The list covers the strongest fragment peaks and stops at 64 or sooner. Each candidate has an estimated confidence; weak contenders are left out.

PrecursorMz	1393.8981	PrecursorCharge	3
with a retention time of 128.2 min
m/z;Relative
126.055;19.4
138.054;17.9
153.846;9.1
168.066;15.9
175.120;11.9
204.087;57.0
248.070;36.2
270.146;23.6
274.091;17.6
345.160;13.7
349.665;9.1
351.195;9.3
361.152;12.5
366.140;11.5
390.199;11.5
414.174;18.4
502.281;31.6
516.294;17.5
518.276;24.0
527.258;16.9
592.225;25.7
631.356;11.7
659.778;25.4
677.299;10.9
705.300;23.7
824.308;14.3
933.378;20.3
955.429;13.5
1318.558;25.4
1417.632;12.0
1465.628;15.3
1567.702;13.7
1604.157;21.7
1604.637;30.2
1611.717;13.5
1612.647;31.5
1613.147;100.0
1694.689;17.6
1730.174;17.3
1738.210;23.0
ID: SC(cam)IC(cam)ALSYPAQ(deam)C(cam)FC(cam)VDITDFC(cam)YEPC(cam)KPSEDDKEN
Match confidence: 0.70
Other candidates: anything else, probability 0.30
Observed mass: 4178.672 Da
Peaks accounted for: 1613.147 [y26 2+] | 248.070 [b2] | 1604.637 [y26-NH3 2+] | 592.225 [b5] | 659.778 [y11 2+] | 1318.558 [y11] | 705.300 [b6] | 1738.210 [y28 2+] | 1604.157 [y26-H2O 2+] | 933.378 [y8] | 1694.689 [y27 2+] | 345.160 [internal IC(cam)A] | 361.152 [b3] | 366.140 [y6-H2O 2+] | 390.199 [y3]

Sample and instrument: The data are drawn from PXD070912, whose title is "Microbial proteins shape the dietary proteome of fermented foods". Conditions of this sample: material: tempeh; extract: SDS lysate, S-Trap tryptic peptides. Digestion of the proteins employed trypsin. These are HCD spectra acquired on Orbitrap Exploris 480.